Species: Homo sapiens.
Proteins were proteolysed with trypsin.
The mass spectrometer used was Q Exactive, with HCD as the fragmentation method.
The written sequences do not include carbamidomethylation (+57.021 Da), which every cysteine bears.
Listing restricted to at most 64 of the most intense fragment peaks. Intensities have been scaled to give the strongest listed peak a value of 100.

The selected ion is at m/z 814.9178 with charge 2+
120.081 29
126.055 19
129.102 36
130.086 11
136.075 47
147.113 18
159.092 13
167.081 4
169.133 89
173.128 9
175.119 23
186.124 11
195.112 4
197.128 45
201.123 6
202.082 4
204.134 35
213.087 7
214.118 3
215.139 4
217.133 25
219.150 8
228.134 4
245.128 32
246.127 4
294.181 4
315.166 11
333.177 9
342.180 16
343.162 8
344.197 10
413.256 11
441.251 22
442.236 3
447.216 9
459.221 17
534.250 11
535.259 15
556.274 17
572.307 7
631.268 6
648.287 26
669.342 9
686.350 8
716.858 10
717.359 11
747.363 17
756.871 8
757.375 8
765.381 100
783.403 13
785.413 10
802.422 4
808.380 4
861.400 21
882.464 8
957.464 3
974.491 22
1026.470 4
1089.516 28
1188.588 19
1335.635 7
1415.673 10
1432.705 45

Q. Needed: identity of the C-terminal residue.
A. Lysine, symbol K.

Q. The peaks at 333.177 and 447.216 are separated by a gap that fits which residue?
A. The difference is 114.039, which corresponds to asparagine (N), residue mass 114.043.

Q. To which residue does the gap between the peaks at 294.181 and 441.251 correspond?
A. The observed gap, 147.070, agrees with the residue mass of phenylalanine (F), 147.068.

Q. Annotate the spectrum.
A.
147.113 → y1
204.134 → y2
333.177 → y3
447.216 → y4
534.250 → y5
648.287 → y6
747.363 → y7
861.400 → y8
974.491 → y9
1089.516 → y10
1188.588 → y11
1335.635 → y12
1432.705 → y13
716.858 → y13(2+)
765.381 → y14(2+)
197.128 → b2
294.181 → b3
441.251 → b4
882.464 → b8
129.102 → y1-H2O
130.086 → y1-NH3
186.124 → y2-H2O
315.166 → y3-H2O
631.268 → y6-NH3
957.464 → y9-NH3
1415.673 → y13-NH3
756.871 → y14-NH3(2+)
169.133 → a2
413.256 → a4
195.112 → int(PP)
202.082 → int(NS)
214.118 → int(NV)
217.133 → int(PF-CO)
228.134 → int(LN)
245.128 → int(PF)
342.180 → int(PPF)
343.162 → int(DLN)
344.197 → int(PFV)
459.221 → int(PFVD)
556.274 → int(PPFVD)
572.307 → int(PFVDL)
686.350 → int(PFVDLN)
120.081 → F immonium
717.359 → y13(2+) M+1
757.375 → y14-NH3(2+) M+1

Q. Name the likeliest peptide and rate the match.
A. VPPFVDLNVNSNEGK (0.99)

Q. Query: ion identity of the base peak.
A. The annotation at m/z 765.381 is y14(2+), which stands for the last 14 residues (PPFVDLNVNSNEGK), charge 2+.

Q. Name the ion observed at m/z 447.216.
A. The peak at m/z 447.216 is y4: the last 4 residues (NEGK), charge 1+.

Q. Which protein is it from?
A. ATP-dependent RNA helicase DDX18 (DDX18, Q9NVP1), residues 617 to 631.